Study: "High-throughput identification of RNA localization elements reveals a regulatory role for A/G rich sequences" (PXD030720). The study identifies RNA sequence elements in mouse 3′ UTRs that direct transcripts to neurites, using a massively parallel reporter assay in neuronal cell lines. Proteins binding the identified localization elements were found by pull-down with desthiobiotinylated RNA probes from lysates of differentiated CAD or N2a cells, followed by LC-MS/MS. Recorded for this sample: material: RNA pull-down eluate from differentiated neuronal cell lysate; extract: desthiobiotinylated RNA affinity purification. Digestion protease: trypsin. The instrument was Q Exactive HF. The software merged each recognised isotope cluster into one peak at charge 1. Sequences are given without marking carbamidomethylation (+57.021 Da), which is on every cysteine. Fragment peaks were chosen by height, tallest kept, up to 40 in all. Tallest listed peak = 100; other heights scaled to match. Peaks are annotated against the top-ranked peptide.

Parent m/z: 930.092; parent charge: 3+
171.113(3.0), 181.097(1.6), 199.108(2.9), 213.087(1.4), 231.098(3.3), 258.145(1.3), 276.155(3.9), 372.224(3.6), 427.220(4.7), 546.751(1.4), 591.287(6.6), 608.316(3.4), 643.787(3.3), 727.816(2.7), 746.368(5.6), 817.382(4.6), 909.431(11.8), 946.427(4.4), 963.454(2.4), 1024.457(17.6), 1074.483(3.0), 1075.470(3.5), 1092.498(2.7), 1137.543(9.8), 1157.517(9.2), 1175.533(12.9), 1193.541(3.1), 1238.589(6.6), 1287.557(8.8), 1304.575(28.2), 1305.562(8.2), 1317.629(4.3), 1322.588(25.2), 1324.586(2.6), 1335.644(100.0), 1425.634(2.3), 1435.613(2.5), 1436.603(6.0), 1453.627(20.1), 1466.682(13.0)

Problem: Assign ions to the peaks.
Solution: internal PT-CO = 171.11; internal PT-H2O = 181.10; internal PT = 199.11; internal ET-H2O = 213.09; internal ET = 231.10; y2-H2O = 258.15; y2 = 276.16; internal PTLD = 427.22; b9^2 = 546.75; b5-NH3 = 591.29; b5 = 608.32; y6 = 746.37; b7-NH3 = 817.38; y7 = 909.43; b8-NH3 = 946.43; b8 = 963.45; y8 = 1024.46; b9-H2O = 1074.48; b9-NH3 = 1075.47; b9 = 1092.50; y9 = 1137.54; b10-H2O = 1175.53; b10 = 1193.54; y10 = 1238.59; b11-H2O = 1304.58; b11-NH3 = 1305.56; y11-H2O = 1317.63; b11 = 1322.59; y11 = 1335.64; a12 = 1425.63; b12-H2O = 1435.61; b12-NH3 = 1436.60; b12 = 1453.63; y12 = 1466.68

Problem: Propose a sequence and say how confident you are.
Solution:
1) QPRPEPEEETEMPTLDYNDQIEK - 99%

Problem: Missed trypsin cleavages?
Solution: None present.

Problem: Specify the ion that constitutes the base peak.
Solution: The peak at m/z 1335.644 is the ion y11, which here means the last 11 residues (PTLDYNDQIEK), charge 1+.

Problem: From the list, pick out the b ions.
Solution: b5, b8, b9, b10, b11 and b12.